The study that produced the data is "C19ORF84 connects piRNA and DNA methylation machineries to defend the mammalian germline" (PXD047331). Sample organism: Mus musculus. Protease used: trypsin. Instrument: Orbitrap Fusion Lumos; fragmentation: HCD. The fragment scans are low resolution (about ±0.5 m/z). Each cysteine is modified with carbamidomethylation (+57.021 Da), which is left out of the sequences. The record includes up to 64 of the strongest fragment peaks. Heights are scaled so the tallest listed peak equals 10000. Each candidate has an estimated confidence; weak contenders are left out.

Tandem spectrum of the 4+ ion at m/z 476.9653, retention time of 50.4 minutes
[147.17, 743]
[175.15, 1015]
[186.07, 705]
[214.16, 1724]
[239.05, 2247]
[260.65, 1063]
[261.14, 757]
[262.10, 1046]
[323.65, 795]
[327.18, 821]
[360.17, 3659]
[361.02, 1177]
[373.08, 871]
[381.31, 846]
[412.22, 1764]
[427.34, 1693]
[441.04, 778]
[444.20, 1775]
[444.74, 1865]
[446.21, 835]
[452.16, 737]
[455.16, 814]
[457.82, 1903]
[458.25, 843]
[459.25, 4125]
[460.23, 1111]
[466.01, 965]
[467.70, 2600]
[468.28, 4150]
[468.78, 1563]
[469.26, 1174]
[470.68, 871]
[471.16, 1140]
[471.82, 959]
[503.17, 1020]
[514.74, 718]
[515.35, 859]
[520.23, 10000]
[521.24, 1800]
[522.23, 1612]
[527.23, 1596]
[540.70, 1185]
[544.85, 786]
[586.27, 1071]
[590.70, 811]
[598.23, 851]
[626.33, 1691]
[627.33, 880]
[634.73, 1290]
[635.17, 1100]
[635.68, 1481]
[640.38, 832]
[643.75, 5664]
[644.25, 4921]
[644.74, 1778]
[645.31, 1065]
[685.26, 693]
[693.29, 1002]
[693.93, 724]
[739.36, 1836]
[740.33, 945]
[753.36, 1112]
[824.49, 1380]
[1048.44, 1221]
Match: THTGEKPYPCDVCGQR, high
Mods: only the fixed ones; Chemical formula: C78H121N25O27S2; Theoretical neutral mass: 1903.8305 Da; Mass error: +0.8 ppm; Bonds covered: 7 of 15; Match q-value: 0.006; Order taken from the database: T1-H2, T3-Y8, P9-C10, G14-Q15
Fragment ions:
m/z 520.23: y4+
m/z 643.75: b11++
m/z 360.17: y3+
m/z 239.05: b2+
m/z 457.82: b8++
m/z 521.24: y4+ iso1
m/z 626.33: y10++ or a6+
m/z 361.02: y3+ iso1
m/z 586.27: b10++
m/z 260.65: y4++
m/z 503.17: y4-NH3+
m/z 175.15: y1+
m/z 693.29: b12++